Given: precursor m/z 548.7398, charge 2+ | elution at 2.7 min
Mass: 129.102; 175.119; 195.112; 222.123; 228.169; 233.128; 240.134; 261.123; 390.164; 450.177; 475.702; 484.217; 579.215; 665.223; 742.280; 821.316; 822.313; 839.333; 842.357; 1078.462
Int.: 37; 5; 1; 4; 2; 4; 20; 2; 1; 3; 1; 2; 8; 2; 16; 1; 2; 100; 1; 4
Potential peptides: {"EKPYEC(+57.02)DR": "99%"}
Mods: carbamidomethylation on C6
Formula: C45H69N13O17S
Precursor mass error: -0.4 ppm
Matched intensity: 77%
Cleavages seen: 6 of 7
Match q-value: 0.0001
Observed mass: 1095.465 Da
Peak assignments: 175.119 = y1; 233.128 = int PY-CO; 240.134 = b2-H2O; 261.123 = int PY; 390.164 = int PYE; 450.177 = y3; 475.702 = y7-NH3^2; 484.217 = y7^2; 579.215 = y4; 665.223 = int PYEC(+57.02)D; 742.280 = y5; 821.316 = y6-H2O; 822.313 = y6-NH3; 839.333 = y6

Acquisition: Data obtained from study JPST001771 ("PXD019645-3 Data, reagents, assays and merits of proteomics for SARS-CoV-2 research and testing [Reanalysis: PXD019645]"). Cleavage enzyme: trypsin. The instrument used was Orbitrap Fusion Lumos.